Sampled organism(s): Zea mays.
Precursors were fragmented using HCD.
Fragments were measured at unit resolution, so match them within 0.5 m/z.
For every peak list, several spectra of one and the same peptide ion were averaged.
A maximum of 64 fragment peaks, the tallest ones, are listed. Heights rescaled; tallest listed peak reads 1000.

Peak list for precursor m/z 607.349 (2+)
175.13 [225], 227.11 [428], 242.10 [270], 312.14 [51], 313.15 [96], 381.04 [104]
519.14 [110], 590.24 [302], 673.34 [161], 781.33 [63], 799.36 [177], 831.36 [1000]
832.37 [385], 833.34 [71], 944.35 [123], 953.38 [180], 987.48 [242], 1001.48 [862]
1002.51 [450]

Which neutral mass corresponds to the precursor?
The value is 1212.683 Da, the product of (m/z − 1.00728) and 2.

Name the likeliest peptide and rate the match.
LVGIAVAADAASR
Conf.: very strong, 99%
Alternative assignments: none found

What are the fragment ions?
175.13 y1, 242.10 a3, 381.04 y8^2+, 519.14 y5, 590.24 y6, 831.36 y9, 832.37 y9 M+1, 944.35 y10, 1001.48 y11, 1002.51 y11 M+1

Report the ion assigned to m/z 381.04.
m/z 381.04 represents y8^2+, namely the last 8 residues (VAADAASR), charge 2+.

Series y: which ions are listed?
y1, y5, y6, y8, y9, y10 and y11.

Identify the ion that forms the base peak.
At m/z 831.36 the ion is y9, which denotes the last 9 residues (AVAADAASR), charge 1+.